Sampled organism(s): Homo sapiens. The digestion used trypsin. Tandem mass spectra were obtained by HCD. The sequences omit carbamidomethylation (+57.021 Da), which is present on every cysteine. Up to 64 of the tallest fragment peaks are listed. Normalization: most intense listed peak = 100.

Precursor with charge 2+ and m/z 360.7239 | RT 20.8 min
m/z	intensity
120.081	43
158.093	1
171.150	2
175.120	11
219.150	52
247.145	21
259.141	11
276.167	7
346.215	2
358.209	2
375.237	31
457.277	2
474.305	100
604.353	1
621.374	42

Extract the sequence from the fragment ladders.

With m/z 360.7239 and charge 2+, the precursor has a neutral mass of 719.433 Da.

y series, C-terminal residue first, counted from water plus a proton (19.018):
y1 175.120: +156.102 = R
y2 276.167: +101.047 = T
y3 375.237: +99.070 = V
y4 474.305: +99.068 = V
y5 621.374: +147.069 = F
From: last y ion; to: whole peptide (MH+); difference: 99.07 = V

Reading the b ions from the N-terminus, with a proton (1.007) as the start:
b2 247.145: +246.138 = a gap that could be F + V
b3 346.215: +99.070 = V
What remains between the final b ion and the whole peptide (MH+, less water)? 356.21 = residues not identified by this step

Record: peptide VFVVTR, matched; mass 719.433 Da, calculated.

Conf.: firm
Interpreted peaks: y1 = 175.12, y2 = 276.17, y3 = 375.24, y4 = 474.31, y5 = 621.37, b2 = 247.15, b3 = 346.22, y1-NH3 = 158.09, y2-NH3 = 259.14, y3-NH3 = 358.21, y4-NH3 = 457.28, y5-NH3 = 604.35, a2 = 219.15, imm F = 120.08